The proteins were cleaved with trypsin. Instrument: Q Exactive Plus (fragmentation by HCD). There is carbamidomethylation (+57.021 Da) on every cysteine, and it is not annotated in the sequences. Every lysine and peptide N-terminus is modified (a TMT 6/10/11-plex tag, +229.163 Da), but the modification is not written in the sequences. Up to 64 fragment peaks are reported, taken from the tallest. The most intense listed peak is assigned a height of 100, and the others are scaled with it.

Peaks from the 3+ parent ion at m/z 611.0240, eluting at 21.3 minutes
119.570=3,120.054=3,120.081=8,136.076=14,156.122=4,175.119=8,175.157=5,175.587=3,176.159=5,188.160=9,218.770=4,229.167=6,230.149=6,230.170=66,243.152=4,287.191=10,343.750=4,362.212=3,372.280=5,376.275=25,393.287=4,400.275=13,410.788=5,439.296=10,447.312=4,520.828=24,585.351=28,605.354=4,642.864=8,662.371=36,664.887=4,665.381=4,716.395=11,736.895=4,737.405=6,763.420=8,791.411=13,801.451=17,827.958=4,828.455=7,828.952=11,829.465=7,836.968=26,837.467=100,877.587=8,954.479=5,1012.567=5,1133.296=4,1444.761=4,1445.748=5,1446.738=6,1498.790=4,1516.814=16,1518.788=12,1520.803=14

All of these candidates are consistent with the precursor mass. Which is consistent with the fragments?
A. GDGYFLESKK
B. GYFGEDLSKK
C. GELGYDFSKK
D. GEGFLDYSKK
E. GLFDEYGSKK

E, that is, GLFDEYGSKK. Ion matches (b and y): 3 for A, 3 for B, 3 for C, 3 for D and 13 for E.

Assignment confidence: 99%
Explained peaks: 230.170 = intact tag; 662.371 = b4; 585.351 = y6++; 376.275 = y1; 520.828 = y5++; 136.076 = immonium Y; 400.275 = b2; 791.411 = b5; 716.395 = y8++; 287.191 = b1; 439.296 = y4++; 877.587 = y4; 642.864 = y7++; 120.081 = immonium F; 763.420 = a5; 372.280 = a2; 954.479 = b6; 410.788 = y3++; 605.354 = p-NH3+++; 665.381 = int YGSK